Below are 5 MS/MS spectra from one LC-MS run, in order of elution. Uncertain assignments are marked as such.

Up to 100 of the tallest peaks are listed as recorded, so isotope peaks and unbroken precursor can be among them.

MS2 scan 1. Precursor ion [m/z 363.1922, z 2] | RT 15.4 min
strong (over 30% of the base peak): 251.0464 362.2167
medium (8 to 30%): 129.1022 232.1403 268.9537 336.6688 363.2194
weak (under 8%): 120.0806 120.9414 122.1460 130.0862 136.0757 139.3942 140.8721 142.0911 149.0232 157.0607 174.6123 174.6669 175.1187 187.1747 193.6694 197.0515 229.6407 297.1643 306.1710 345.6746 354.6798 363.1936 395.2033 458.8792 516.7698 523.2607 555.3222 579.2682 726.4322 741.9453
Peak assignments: no ion series assigned
ID: unidentified

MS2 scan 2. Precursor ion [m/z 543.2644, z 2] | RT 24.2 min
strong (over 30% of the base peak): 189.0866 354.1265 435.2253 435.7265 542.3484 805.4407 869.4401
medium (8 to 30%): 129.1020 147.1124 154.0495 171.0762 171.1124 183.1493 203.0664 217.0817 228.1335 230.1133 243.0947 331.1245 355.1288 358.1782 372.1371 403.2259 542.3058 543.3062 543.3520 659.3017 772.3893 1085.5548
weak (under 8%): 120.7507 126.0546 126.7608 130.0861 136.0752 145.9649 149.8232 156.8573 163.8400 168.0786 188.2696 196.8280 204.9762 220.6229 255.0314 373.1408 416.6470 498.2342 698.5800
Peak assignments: 147.1124 = y(1) +K, 659.3017 = y(5), 772.3893 = y(6) +L, 869.4401 = y(7) +P, 435.2253 = y(7) 2+, 217.0817 = b(2) +SE, 129.1020 = y(1)-H2O, 130.0861 = y(1)-NH3, 805.4407 = y(7)-CH4SO, 403.2259 = y(7)-CH4SO 2+, 189.0866 = a(2), 358.1782 = int. PLM[Oxidation], 136.0752 = imm. Y, 435.7265 = y(7) 2+ M+1
ID: SEPLM[Oxidation]TTYK (confidence 75%); else another sequence or form (confidence 25%)

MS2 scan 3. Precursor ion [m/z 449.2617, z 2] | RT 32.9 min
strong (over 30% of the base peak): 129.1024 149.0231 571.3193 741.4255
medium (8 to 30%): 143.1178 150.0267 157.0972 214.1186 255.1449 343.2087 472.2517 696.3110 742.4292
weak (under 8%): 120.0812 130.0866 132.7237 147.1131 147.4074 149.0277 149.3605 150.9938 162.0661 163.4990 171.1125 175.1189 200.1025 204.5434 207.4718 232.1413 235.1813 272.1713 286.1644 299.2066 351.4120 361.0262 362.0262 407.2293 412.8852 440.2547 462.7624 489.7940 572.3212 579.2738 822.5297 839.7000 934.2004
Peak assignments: 175.1189 = y(1) +R, 272.1713 = y(2) +P, 343.2087 = y(3) +A, 472.2517 = y(4) +E, 571.3193 = y(5) +V, 286.1644 = y(5) 2+, 171.1125 = b(2) +GI, 255.1449 = y(2)-NH3, 143.1178 = a(2), 440.2547 = parent-H2O 2+, 572.3212 = y(5) M+1
ID: GIGVVEAPR (confidence 95%)

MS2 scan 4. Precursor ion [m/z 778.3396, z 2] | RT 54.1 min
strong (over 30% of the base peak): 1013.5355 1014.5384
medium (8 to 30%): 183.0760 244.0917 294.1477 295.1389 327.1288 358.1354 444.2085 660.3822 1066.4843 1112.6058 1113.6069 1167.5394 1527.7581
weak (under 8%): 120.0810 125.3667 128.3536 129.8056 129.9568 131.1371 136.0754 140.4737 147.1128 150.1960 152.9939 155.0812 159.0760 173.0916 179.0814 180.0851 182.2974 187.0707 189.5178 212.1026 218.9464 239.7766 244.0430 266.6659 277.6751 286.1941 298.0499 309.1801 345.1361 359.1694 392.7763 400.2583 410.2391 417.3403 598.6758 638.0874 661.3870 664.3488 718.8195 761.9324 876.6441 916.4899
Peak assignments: 147.1128 = y(1) +K, 294.1477 = y(2) +M[Oxidation], 664.3488 = y(5) +AWI, 1066.4843 = y(9), 1167.5394 = y(10) +T, 183.0760 = b(2)-H2O, 173.0916 = a(2)
ID: EAGMTGDTEAWIM[Oxidation]K (confidence 75%); else another sequence or form (confidence 25%)

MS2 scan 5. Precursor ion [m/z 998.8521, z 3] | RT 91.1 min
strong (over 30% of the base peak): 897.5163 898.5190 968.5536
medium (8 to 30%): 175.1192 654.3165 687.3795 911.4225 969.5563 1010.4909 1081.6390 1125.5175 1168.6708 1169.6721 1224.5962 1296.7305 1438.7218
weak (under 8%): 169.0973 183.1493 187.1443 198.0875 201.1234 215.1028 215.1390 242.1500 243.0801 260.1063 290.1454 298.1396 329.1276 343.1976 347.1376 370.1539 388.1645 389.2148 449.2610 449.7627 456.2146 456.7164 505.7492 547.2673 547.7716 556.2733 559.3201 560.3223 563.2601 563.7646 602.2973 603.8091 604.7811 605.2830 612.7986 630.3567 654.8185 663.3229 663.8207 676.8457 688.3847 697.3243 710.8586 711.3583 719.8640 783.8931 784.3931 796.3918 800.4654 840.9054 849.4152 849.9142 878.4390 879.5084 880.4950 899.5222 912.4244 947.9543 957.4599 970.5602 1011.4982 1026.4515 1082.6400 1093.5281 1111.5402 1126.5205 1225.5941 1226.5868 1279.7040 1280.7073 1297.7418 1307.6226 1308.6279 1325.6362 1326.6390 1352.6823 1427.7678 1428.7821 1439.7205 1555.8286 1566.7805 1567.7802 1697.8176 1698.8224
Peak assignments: no ion series assigned
ID: no peptide assigned

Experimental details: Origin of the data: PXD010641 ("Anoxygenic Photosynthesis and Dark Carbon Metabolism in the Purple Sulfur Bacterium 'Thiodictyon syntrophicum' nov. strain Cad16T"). Sample organism: Candidatus Thiodictyon syntrophicum str. Cad16. Cell pellets lysed in sodium deoxycholate, sonicated, digested with iST kit; nanoLC C18 column, Q Exactive DDA, label-free quantification with MaxQuant. Sample details: strain: Cad16T; genome: GCA_002813775.1; material: cells from in situ dialysis bag culture; medium: autotrophic Pfennig's medium II; setting: Lake Cadagno chemocline, in situ. enzyme=trypsin. Spectra were recorded on Q Exactive using HCD fragmentation.